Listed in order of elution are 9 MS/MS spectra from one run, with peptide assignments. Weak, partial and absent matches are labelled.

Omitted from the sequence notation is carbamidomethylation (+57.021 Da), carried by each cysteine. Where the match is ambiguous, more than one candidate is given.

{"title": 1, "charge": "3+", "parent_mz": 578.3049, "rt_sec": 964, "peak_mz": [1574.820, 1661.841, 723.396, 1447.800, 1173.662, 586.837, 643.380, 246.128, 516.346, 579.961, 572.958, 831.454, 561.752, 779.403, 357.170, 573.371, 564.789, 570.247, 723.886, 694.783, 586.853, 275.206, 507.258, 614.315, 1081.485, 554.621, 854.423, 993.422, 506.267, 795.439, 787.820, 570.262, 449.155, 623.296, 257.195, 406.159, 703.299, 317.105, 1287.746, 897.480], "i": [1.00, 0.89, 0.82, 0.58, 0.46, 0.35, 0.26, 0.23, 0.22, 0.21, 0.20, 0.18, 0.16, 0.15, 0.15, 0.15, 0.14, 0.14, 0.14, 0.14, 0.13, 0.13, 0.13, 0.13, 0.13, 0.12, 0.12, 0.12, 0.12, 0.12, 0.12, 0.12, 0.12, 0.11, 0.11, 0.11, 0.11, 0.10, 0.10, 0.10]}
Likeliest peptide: no peptide assigned

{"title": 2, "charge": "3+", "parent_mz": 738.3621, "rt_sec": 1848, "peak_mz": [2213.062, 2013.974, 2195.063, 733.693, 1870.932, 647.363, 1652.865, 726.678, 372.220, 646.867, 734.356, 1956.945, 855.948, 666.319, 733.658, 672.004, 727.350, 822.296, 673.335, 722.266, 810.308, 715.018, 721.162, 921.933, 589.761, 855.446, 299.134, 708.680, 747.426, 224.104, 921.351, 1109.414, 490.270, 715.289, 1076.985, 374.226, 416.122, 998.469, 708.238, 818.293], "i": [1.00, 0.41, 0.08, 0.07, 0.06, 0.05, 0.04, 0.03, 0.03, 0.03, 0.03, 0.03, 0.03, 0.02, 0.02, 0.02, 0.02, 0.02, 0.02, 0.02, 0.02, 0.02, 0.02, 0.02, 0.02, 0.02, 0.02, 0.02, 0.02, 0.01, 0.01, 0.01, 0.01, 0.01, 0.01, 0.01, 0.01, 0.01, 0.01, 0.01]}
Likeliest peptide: AQGSCGCTVPTSPKEPIAPGAK (75%); or another sequence or form (25%)
Matched peaks: {"372.220": "y4", "646.867": "y13^2+", "1652.865": "y16", "855.446": "y17^2+", "1956.945": "y19", "2013.974": "y20", "822.296": "b8", "921.351": "b9", "998.469": "b20^2+", "2213.062": "prec", "647.363": "y13^2+ isotope", "855.948": "y17^2+ isotope"}

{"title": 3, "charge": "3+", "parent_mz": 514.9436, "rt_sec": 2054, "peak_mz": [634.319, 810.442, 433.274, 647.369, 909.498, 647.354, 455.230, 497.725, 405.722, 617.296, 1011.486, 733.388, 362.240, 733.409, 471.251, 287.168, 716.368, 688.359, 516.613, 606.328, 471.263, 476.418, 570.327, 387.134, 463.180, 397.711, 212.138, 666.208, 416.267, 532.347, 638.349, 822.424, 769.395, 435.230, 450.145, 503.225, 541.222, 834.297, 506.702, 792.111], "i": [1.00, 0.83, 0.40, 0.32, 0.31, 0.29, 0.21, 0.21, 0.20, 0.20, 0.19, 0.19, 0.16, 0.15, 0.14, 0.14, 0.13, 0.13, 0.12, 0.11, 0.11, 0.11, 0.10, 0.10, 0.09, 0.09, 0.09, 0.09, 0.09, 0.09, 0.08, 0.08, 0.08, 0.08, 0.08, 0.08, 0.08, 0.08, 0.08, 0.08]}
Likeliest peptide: KN[Deamidated]NLYVYDVASKK (65%); or KNN[Deamidated]LYVYDVASKK (35%)
Matched peaks, taking the likeliest candidate: {"362.240": "y3", "433.274": "y4", "532.347": "y5", "647.369": "y6", "810.442": "y7", "405.722": "y7^2+", "909.498": "y8", "471.251": "b4", "634.319": "b5", "733.388": "b6", "1011.486": "b8", "617.296": "b5-NH3", "716.368": "b6-NH3", "497.725": "b8-NH3^2+", "606.328": "a5"}

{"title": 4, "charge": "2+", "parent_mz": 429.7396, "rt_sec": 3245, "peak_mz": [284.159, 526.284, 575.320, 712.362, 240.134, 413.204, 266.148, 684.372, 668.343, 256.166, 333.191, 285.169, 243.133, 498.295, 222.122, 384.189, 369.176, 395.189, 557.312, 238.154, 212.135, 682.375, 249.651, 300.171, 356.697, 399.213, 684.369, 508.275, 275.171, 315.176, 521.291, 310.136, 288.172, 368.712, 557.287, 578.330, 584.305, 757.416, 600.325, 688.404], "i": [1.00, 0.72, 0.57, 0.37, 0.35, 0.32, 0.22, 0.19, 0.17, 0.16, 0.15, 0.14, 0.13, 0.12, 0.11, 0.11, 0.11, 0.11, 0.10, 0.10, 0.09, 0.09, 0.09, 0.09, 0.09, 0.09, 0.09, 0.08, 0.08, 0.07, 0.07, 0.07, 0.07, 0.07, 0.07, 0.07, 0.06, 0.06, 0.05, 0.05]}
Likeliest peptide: TS[Dehydrated]LEIWK (60%); or T[Dehydrated]SLEIWK (30%)
Matched peaks, taking the likeliest candidate: {"333.191": "y2", "575.320": "y4", "688.404": "y5", "757.416": "y6", "284.159": "b3", "413.204": "b4", "526.284": "b5", "712.362": "b6", "557.312": "y4-H2O", "266.148": "b3-H2O", "395.189": "b4-H2O", "508.275": "b5-H2O", "256.166": "a3", "684.369": "a6", "243.133": "internal-LE", "300.171": "internal-IW"}

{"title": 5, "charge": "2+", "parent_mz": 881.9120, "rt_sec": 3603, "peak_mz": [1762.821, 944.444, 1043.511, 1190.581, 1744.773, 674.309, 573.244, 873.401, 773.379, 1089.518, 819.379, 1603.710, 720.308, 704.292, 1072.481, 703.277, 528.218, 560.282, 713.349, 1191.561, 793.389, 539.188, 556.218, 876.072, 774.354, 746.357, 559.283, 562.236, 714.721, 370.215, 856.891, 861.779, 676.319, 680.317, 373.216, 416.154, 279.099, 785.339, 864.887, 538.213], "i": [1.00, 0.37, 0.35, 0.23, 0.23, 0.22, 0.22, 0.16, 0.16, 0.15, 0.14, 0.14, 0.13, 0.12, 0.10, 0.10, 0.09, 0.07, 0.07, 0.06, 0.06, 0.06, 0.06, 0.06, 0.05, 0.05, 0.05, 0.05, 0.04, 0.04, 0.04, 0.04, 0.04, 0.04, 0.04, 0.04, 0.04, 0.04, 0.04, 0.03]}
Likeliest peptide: GTNNWFVGNVN[Deamidated]GETPR (90%)
Modifications: deamidation on N11 | Chemical formula: C76H111N23O26 | Intensity explained: 70% | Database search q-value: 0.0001
Matched peaks: {"373.216": "y3", "559.283": "y5", "674.309": "y6", "773.379": "y7", "944.444": "y9", "1043.511": "y10", "1190.581": "y11", "573.244": "b5", "720.308": "b6", "819.379": "b7", "1089.518": "b10", "680.317": "y12-NH3^2+", "556.218": "b5-NH3", "703.277": "b6-NH3", "1072.481": "b10-NH3", "873.401": "prec-NH3^2+", "1762.821": "prec"}

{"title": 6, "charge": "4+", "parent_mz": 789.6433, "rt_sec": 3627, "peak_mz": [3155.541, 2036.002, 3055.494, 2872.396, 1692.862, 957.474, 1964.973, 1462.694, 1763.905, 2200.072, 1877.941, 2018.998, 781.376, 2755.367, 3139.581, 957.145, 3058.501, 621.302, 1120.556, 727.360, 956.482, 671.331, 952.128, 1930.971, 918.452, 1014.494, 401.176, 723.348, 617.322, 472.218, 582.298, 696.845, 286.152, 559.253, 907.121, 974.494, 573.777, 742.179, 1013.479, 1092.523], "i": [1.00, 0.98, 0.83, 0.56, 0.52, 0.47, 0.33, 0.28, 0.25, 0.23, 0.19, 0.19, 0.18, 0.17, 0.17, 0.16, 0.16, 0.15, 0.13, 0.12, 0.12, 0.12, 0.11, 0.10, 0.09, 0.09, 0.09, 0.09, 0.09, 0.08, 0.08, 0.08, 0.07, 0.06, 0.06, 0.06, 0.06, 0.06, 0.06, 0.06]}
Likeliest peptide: VWDANKELYASNALQ[Ammonia-loss]TTHNLSAQGNLGEK (15%); or VWDANKELYASNALQTTHN[Ammonia-loss]LSAQGNLGEK (15%); or VWDANKELYASN[Ammonia-loss]ALQTTHNLSAQGNLGEK (5%); or another sequence or form (65%)
Matched peaks, taking the likeliest candidate: {"617.322": "y6", "2200.072": "y21", "2755.367": "y26", "957.474": "y27^3+", "286.152": "b2", "401.176": "b3", "472.218": "b4", "956.482": "b8", "1462.694": "b13", "1013.479": "b18^2+", "727.360": "y7-H2O", "974.494": "y19-H2O^2+", "2018.998": "y20-H2O", "723.348": "b13-NH3^2+", "3155.541": "prec"}

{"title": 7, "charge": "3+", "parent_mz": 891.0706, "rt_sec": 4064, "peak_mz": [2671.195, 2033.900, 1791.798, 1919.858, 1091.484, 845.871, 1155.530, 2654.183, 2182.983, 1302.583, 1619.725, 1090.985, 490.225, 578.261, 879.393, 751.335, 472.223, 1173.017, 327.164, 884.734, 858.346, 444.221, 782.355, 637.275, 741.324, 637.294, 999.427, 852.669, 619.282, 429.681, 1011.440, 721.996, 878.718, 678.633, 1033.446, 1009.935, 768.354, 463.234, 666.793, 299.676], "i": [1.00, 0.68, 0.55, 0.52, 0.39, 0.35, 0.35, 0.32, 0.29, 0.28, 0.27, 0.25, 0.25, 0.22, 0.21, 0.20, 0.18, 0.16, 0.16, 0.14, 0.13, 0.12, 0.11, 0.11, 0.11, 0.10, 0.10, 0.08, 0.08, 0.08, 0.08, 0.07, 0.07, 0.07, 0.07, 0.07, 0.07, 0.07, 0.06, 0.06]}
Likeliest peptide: unidentified

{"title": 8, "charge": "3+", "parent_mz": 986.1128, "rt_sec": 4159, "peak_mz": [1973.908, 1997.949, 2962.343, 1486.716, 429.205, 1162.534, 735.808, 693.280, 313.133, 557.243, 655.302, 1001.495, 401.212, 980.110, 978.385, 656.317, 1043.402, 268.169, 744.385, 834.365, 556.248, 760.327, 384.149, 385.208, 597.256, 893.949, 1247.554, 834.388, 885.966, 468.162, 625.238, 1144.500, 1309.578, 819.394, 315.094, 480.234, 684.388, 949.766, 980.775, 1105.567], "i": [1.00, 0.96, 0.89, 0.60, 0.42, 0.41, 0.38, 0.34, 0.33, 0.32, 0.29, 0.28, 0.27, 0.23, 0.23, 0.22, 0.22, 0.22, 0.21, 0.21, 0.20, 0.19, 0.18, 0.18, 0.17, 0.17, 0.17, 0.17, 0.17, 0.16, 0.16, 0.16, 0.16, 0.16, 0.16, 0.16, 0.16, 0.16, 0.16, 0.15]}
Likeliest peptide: GNASVN[Deamidated]AYYQADNTPVAGYTAATVYMDK (30%); or GNASVNAYYQ[Deamidated]ADNTPVAGYTAATVYMDK (15%); or GNASVNAYYQADN[Deamidated]TPVAGYTAATVYMDK (10%); or another sequence or form (45%)
Matched peaks, taking the likeliest candidate: {"556.248": "y4", "655.302": "y5", "1162.534": "y10", "1486.716": "y14", "429.205": "b5", "597.256": "b7-H2O", "760.327": "b8-H2O", "401.212": "a5", "980.110": "prec-H2O^3+"}

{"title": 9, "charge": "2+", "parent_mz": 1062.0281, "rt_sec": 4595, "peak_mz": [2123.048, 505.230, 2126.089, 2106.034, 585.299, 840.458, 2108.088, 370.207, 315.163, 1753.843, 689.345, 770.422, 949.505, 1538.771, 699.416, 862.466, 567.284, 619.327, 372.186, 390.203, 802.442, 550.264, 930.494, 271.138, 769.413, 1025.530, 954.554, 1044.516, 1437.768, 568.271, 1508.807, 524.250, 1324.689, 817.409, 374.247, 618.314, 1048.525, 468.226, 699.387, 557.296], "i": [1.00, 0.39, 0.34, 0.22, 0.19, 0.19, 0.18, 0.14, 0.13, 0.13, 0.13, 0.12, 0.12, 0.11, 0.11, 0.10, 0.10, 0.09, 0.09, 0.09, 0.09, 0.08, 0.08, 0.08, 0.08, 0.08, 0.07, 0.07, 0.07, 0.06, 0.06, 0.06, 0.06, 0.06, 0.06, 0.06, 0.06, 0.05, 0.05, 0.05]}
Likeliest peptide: GNVVTNPGDLMYYGIDAT[Dehydrated]IK (20%); or GNVVTNPGDLMYYGID[Dehydrated]ATIK (10%); or another sequence or form (70%)
Matched peaks, taking the likeliest candidate: {"862.466": "y8", "1025.530": "y9", "1538.771": "y14", "1753.843": "y16", "271.138": "b3", "370.207": "b4", "585.299": "b6", "567.284": "b6-H2O", "568.271": "b6-NH3", "2123.048": "prec"}

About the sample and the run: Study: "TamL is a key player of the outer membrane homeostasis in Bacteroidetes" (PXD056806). Sample organism: Flavobacterium johnsoniae. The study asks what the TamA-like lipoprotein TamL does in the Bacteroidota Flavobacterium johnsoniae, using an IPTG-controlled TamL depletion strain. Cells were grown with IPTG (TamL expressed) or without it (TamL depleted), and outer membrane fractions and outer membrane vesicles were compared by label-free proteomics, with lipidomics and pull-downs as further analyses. Recorded for this sample: medium: CYE medium. Peptides were generated by digestion with trypsin. Instrument of acquisition: timsTOF Pro.